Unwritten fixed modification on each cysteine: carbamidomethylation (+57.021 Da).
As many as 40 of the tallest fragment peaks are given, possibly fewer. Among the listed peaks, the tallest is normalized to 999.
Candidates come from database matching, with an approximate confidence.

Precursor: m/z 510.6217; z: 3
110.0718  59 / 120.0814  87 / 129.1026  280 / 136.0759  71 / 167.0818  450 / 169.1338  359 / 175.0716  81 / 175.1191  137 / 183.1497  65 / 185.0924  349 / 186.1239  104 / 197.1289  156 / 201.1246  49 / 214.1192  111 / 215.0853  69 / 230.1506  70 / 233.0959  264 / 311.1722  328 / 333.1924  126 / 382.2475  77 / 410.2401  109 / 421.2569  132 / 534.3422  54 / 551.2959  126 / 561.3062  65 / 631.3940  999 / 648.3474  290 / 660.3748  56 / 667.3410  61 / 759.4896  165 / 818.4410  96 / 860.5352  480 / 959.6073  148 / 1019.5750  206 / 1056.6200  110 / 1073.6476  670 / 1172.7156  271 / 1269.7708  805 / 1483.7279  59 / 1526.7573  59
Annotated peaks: 120.08 is immonium F, 169.13 is internal PV-CO, 175.12 is y1+, 186.12 is internal VN-CO, 197.13 is internal PV, 201.12 is internal VT, 214.12 is internal VN, 230.15 is internal TK, 233.10 is a2+, 311.17 is internal PVN, 410.24 is internal PVNV, 421.26 is y3+, 534.34 is y4+, 631.39 is y5+, 759.49 is y6+, 860.54 is y7+, 959.61 is y8+, 1056.62 is y9-NH3+, 1073.65 is y9+, 1172.72 is y10+, 1269.77 is y11+
Shortlist:
1) EMPVNVTKPIFVR (99%)
Error: -0.2 ppm
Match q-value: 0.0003
Protein: Aminomethyltransferase (gcvT, A0ABD0C0W8)
Residues: 346-358
Measured neutral mass: 1528.843 Da

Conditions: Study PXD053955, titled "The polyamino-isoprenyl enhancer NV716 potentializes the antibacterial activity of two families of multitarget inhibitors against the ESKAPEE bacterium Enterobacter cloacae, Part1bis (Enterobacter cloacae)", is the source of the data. The specimen is from Enterobacter cloacae. Peptides were produced with trypsin as the protease. Spectra were acquired on Q Exactive Plus. Peaks come from MaxQuant's processed lists, in which most multiply charged fragments are given as 1+.